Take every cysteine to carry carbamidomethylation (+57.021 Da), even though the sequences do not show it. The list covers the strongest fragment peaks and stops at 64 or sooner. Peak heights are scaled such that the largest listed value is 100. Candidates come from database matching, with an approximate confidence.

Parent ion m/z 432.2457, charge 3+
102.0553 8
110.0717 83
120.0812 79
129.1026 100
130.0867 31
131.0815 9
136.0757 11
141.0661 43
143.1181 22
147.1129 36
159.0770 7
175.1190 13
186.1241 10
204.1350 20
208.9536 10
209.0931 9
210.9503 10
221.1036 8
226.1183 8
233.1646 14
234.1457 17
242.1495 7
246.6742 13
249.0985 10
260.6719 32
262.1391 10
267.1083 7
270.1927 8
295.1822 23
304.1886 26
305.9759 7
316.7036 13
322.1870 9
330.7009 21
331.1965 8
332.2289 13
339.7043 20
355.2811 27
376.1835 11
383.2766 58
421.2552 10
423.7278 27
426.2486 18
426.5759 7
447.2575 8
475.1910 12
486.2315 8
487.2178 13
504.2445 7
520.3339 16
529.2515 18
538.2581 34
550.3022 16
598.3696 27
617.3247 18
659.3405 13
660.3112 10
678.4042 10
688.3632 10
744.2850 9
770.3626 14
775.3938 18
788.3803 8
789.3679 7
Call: RIIHSALQNDK
Certainty: 0.99
Elemental formula: C55H95N19O17 | Calculated monoisotopic mass: 1293.7153 Da | Error: -0.0 ppm | Share of listed intensity explained: 55% | Bond coverage: 9 of 10 | Protein: RNA-binding protein KhpB (jag, Q181S9)
Fragment assignments: 147.1129 [y1] | 262.1391 [y2] | 376.1835 [y3] | 504.2445 [y4] | 617.3247 [y5] | 688.3632 [y6] | 775.3938 [y7] | 270.1927 [b2] | 383.2766 [b3] | 520.3339 [b4] | 260.6719 [b4 2+] | 304.1886 [b5 2+] | 678.4042 [b6] | 339.7043 [b6 2+] | 129.1026 [y1-H2O] | 130.0867 [y1-NH3] | 486.2315 [y4-H2O] | 487.2178 [y4-NH3] | 295.1822 [b5-H2O 2+] | 330.7009 [b6-H2O 2+] | 331.1965 [b6-NH3 2+] | 355.2811 [a3] | 131.0815 [int. SA-CO] | 141.0661 [int. SA-H2O] | 159.0770 [int. SA] | 242.1495 [int. LQ] | 110.0717 [immonium H]

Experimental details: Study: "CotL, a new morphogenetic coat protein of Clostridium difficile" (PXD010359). Origin (species): Clostridioides difficile 630. Conditions of this sample: strain: 630; material: spores; extract: total spore proteins, urea 8 M. Cleaved with trypsin. Mass spectrometer Q Exactive HF, fragmentation HCD.